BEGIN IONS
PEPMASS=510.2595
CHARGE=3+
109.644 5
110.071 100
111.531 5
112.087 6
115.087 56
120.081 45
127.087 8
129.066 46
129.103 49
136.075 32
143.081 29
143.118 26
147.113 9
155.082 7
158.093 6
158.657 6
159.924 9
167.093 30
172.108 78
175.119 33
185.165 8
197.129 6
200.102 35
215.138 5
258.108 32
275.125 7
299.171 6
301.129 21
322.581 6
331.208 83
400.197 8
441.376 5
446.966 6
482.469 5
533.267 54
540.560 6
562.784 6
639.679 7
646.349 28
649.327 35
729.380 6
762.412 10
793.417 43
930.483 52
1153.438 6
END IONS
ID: (+57.02)-AAVYHHFISDGVR (prob. 55%) / AAVYH(+57.02)HFISDGVR (prob. 15%)
These differ only in where the modification sits.
Neutral mass: 1527.757 Da
Assigned peaks, assuming the first:
| m/z | ion |
|---|---|
| 110.071 | imm. H |
| 331.208 | y3 |
| 172.108 | a2 |
| 533.267 | y5 |
| 930.483 | y8 |
| 129.066 | b1 |
| 120.081 | imm. F |
| 793.417 | y7 |
| 200.102 | b2 |
| 175.119 | y1 |
| 136.075 | imm. Y |
| 646.349 | y6 |
| 301.129 | YH internal |
| 400.197 | VYH internal |
| 275.125 | HH internal |
| 158.093 | y1-17 |
| 112.087 | imm. R-17 |
| 299.171 | b3 |

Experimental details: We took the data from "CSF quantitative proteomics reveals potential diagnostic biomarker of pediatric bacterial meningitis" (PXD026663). Sample: Homo sapiens. Experimental condition: material: cerebrospinal fluid. Protein digestion was performed with trypsin. Data were collected on Q Exactive. Fragment m/z values are singly charged equivalents where a charge could be assigned, and as recorded otherwise.